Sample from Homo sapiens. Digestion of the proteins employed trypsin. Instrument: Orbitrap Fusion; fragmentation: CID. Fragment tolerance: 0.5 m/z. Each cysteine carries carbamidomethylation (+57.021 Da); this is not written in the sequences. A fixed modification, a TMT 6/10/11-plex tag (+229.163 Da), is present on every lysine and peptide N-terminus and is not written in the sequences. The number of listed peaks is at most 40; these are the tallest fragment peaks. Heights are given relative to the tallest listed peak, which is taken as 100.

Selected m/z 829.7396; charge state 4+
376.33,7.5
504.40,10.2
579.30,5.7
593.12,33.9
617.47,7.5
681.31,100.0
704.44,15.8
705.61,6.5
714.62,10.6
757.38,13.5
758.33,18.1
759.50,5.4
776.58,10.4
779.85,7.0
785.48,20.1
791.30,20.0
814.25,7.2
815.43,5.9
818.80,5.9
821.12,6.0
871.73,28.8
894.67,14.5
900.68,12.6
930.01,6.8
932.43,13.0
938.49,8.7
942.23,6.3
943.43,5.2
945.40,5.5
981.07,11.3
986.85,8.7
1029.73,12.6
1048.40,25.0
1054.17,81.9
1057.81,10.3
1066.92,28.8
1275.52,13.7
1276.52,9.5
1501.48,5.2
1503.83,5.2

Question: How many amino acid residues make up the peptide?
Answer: Residues: 22.

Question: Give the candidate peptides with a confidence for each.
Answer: EAVGQLKPTGKEDTQTLQSLQK
ID confidence: 99%

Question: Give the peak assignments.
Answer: 681.31 (b13+++) | 593.12 (b7++) | 871.73 (b18+++) | 1066.92 (y15++) | 791.30 (b16+++) | 704.44 (y4) | 1275.52 (y9) | 900.68 (b19+++) | 1029.73 (y7-NH3) | 714.62 (b5) | 1057.81 (y15-H2O++) | 504.40 (y2) | 1276.52 (y9 isotope) | 938.49 (b20+++) | 986.85 (y21+++) | 376.33 (y1) | 617.47 (y3) | 705.61 (y4 isotope) | 945.40 (y6)